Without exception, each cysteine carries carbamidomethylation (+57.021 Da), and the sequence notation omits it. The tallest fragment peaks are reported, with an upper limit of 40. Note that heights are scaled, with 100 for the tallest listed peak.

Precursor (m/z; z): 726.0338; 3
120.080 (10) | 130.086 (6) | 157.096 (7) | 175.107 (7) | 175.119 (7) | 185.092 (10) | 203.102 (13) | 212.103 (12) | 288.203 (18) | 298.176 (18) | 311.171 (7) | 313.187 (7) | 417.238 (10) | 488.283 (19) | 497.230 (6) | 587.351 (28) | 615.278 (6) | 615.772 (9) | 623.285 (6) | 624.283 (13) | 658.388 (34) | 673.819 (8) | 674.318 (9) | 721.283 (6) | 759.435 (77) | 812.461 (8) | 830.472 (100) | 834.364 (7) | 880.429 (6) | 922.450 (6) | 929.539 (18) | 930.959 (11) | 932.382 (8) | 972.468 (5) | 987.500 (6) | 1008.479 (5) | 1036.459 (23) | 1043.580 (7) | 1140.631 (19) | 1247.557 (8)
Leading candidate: TTITM(ox)DKNDPNVATAVAELR, very strong
Mods: oxidation on M5
Chemical formula: C90H154N26O34S
Calculated monoisotopic mass: 2175.0841 Da
Backbone bonds with an ion: 14 of 19
Protein match: Photosystem II repair protein PSB27-H1, chloroplastic (KIW84_070972, A0A9D4VHL1)
Protein positions: 83-102
Taxon: Pisum sativum
Precursor neutral mass: 2175.080 Da
What each peak is: 175.107 -> a2; 175.119 -> y1; 185.092 -> b2-H2O; 203.102 -> b2; 212.103 -> int. PN; 288.203 -> y2; 298.176 -> b3-H2O; 311.171 -> int. PNV; 417.238 -> b4; 488.283 -> y4; 587.351 -> y5; 615.278 -> b11-H2O++; 615.772 -> b11-NH3++; 624.283 -> b11++; 658.388 -> y6; 673.819 -> b12++; 674.318 -> b12++ iso1; 759.435 -> y7; 812.461 -> y8-H2O; 830.472 -> y8; 880.429 -> b17++; 922.450 -> y17-NH3++; 929.539 -> y9; 930.959 -> y17++; 972.468 -> b9-CH4SO; 987.500 -> y18++; 1036.459 -> b9; 1043.580 -> y10; 1140.631 -> y11; 1247.557 -> b11

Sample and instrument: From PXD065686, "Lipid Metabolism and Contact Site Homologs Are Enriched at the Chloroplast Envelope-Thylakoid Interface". The material is from Lathyrus oleraceus. Experimental condition: material: chloroplast membrane fraction; extract: sucrose gradient membrane fraction, in-gel tryptic digest. The protease here was trypsin. The instrument in this experiment was Orbitrap Eclipse.